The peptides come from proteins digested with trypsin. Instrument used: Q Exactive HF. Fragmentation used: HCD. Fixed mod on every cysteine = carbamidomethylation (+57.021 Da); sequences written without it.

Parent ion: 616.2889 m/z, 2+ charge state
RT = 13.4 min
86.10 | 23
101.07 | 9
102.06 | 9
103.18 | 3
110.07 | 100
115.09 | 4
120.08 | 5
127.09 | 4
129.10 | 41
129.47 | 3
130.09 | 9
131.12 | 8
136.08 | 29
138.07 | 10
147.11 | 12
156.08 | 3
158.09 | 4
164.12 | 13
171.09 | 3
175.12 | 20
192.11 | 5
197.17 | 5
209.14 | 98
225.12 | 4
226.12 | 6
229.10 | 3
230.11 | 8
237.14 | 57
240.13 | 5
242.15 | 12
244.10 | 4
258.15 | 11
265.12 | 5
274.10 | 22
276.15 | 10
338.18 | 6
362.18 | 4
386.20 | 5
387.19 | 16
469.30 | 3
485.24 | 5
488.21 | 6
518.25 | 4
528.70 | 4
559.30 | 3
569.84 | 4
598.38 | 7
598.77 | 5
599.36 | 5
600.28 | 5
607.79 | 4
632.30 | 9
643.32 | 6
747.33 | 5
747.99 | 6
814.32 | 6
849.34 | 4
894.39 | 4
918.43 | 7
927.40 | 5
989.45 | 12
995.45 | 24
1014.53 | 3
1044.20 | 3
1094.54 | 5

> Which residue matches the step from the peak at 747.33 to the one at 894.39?
Spacing 147.06 -> phenylalanine (F), residue mass 147.07.

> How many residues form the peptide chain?
10 residues long.

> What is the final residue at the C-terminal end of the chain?
Lysine (K).

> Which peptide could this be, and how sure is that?
1. HVTFDNNQEK (firm, 99%)

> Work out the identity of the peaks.
147.11  y1 +K
632.30  y5
747.33  y6 +D
894.39  y7 +F
995.45  y8 +T
237.14  b2 +HV
338.18  b3 +T
485.24  b4 +F
600.28  b5 +D
129.10  y1-H2O
130.09  y1-NH3
258.15  y2-H2O
386.20  y3-H2O
387.19  y3-NH3
209.14  a2
101.07  Q immonium
102.06  E immonium
110.07  H immonium
120.08  F immonium

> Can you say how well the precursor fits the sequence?
The m/z should be 616.2887 in theory, so the error is +0.3 ppm.

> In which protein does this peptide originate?
Aspartic acid-rich protein (ARP, Q8I9F4), residues 141 to 150 (shared; other genes: 1).

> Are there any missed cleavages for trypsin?
None present.

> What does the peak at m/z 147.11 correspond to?
m/z 147.11 = y1; the last residue (K), charge 1+.